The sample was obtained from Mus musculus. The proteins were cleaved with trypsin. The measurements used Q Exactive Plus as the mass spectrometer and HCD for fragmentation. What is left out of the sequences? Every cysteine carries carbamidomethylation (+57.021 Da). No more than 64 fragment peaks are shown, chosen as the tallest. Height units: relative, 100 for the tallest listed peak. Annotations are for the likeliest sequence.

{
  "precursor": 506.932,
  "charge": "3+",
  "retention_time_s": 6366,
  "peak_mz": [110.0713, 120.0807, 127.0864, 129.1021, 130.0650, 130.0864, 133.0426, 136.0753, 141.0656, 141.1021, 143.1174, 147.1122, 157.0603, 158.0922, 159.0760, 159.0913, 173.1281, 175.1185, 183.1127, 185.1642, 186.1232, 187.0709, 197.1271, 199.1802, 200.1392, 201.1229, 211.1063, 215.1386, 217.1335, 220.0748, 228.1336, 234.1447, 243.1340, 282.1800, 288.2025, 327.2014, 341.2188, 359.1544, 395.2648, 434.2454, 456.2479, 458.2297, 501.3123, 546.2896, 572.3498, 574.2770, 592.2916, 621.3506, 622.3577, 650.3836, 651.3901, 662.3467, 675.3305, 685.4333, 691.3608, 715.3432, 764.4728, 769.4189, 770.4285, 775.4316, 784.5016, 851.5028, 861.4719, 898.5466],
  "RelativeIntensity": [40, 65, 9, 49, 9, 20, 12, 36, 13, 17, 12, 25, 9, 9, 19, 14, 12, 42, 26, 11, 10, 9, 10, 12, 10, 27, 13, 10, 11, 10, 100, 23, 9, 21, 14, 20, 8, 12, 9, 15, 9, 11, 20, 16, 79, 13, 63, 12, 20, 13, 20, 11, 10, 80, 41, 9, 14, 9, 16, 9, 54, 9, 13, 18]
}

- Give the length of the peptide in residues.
  Residues: 16.

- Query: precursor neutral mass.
  1517.774 Da, i.e. (m/z − 1.00728) × 3.

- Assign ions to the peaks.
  [(129.1021, "y1-H2O"), (130.0864, "y1-NH3"), (147.1122, "y1"), (159.0760, "a2"), (187.0709, "b2"), (234.1447, "y2"), (456.2479, "b5"), (574.2770, "y6-H2O"), (592.2916, "y6"), (691.3608, "y7"), (715.3432, "b8"), (861.4719, "y9")]

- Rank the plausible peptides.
  ADIGVAMGIVGSDVSK (very high, 99%)
Probable second peptide in the scan: LNVLANVIR (2+), giving y1 175.1185, b2 228.1336, y2 288.2025, b3 327.2014, y4 501.3123, y5 572.3498, y6 685.4333, y7 784.5016, y8 898.5466